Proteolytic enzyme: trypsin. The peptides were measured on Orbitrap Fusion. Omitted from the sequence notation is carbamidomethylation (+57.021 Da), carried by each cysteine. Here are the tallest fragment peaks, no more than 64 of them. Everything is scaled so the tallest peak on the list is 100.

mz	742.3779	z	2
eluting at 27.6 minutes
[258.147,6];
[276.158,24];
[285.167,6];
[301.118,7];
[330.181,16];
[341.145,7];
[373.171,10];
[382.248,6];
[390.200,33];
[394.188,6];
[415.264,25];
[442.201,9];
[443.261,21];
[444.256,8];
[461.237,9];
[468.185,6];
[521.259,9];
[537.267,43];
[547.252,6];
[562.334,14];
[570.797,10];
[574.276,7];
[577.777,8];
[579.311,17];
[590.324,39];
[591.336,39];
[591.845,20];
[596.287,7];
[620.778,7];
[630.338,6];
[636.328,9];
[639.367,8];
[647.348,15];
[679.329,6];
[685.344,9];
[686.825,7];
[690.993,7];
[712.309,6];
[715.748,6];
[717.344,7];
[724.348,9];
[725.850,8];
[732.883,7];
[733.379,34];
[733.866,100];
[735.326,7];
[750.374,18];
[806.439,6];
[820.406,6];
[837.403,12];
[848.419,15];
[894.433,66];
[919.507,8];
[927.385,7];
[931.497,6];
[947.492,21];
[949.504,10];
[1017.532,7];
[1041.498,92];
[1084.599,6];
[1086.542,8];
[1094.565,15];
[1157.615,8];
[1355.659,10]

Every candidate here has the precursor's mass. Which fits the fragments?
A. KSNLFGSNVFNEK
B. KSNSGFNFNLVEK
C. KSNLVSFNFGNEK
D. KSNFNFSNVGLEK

Candidate A.

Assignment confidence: firm, 99%
Peak annotations: 258.147 -> y2-H2O; 276.158 -> y2; 330.181 -> b3; 373.171 -> y3-NH3; 390.200 -> y3; 415.264 -> a4; 443.261 -> b4; 521.259 -> y9++; 537.267 -> y4; 562.334 -> a5; 590.324 -> b5; 596.287 -> b11-NH3++; 636.328 -> y5; 647.348 -> b6; 717.344 -> b7-NH3; 733.379 -> precursor-H2O++; 733.866 -> precursor-NH3++; 750.374 -> y6; 837.403 -> y7; 848.419 -> b8; 894.433 -> y8; 947.492 -> b9; 1041.498 -> y9; 1094.565 -> b10; 1355.659 -> y12